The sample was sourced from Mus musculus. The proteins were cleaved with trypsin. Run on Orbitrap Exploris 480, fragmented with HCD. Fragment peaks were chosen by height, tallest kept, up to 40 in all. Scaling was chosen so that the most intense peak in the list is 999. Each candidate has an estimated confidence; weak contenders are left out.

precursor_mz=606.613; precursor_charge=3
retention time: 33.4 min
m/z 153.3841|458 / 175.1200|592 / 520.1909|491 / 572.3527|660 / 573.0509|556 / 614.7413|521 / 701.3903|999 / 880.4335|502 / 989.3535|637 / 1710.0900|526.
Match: REDAGDDDDKEGAIGVR (confidence 90%)
PTMs: none
Calculated mass: 1816.8187 Da
Bonds covered: 4 of 16
Taxon: Mus musculus
Precursor neutral mass: 1816.817 Da
Order not shown by the fragments: R1-D9, G12-V16
Matched peaks: y1+ = 175.1200; y6+ = 572.3527; b11-H2O++ = 614.7413; y7+ = 701.3903; b9+ = 989.3535